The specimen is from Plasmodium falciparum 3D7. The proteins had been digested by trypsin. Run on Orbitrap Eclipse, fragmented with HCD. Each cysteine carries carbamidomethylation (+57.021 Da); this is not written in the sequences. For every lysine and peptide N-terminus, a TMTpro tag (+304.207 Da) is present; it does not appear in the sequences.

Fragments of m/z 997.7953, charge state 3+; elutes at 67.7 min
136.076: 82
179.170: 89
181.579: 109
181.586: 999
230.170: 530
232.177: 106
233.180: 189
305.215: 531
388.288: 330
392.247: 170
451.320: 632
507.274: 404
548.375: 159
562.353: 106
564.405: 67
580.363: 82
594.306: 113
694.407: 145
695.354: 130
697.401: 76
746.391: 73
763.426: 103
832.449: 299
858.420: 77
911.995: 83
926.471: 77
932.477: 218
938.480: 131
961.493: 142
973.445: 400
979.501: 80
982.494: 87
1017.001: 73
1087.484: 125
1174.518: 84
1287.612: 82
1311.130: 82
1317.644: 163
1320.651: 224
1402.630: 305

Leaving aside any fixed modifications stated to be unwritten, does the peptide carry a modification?
Yes. On the peptide: phosphorylation on S13 and phosphorylation on S14.

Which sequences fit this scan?
SDSTYDNSLDKES(ph)S(ph)NEK
Match confidence: near certain, 99%
Next best: n/a

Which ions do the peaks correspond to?
136.076  imm Y
305.215  tag ion
392.247  b1
451.320  y1
507.274  b2
562.353  y2-H2O
580.363  y2
594.306  b3
694.407  y3
695.354  b4
746.391  y7-H3PO4++
763.426  y4-H3PO4
858.420  b5
973.445  b6
982.494  b12++
1017.001  b13-H3PO4++
1087.484  b7
1174.518  b8
1287.612  b9
1402.630  b10

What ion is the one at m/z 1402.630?
The peak at m/z 1402.630 is b10: the first 10 residues (SDSTYDNSLD), charge 1+.

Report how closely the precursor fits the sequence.
Calculation gives m/z 997.7945, hence an error of +0.8 ppm.

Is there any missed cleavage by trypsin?
1, after K11.